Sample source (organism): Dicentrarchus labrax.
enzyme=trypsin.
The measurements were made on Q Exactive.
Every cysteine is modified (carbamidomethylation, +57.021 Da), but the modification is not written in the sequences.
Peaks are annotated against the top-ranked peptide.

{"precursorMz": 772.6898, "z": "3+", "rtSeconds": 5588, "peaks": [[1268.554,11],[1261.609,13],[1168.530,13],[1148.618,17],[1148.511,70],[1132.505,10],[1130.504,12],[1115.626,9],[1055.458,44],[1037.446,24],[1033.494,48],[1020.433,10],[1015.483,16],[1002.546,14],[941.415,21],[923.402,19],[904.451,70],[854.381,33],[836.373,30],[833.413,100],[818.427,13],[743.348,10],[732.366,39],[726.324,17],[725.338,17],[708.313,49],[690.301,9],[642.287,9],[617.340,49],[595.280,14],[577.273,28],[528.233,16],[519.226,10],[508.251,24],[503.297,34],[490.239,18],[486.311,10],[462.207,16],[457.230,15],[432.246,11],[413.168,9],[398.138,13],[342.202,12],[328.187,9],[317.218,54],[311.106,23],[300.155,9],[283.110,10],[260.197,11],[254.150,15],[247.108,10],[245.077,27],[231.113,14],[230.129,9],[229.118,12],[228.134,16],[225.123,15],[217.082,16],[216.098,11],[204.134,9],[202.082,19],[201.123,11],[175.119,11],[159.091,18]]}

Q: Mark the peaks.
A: 260.20 [y2], 317.22 [y3], 503.30 [y4], 617.34 [y5], 732.37 [y6], 833.41 [y7], 904.45 [y8], 1033.49 [y9], 1148.51 [y10], 1261.61 [y11], 300.16 [b3], 508.25 [b5], 595.28 [b6], 726.32 [b7], 854.38 [b8], 941.42 [b9], 1055.46 [b10], 528.23 [b10^2+], 1168.53 [b11], 642.29 [b12^2+], 1015.48 [y9-H2O], 1130.50 [y10-H2O], 490.24 [b5-H2O], 577.27 [b6-H2O], 708.31 [b7-H2O], 836.37 [b8-H2O], 923.40 [b9-H2O], 462.21 [b9-H2O^2+], 1037.45 [b10-H2O], 519.23 [b10-H2O^2+], 201.12 [int LD-CO], 202.08 [int SN], 216.10 [int QS], 217.08 [int TD], 228.13 [int NL], 229.12 [int LD], 245.08 [int DE], 159.09 [imm(W)]

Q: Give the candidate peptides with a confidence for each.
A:
1. EGIAHSMQSNLDEATDNWGIK [99%]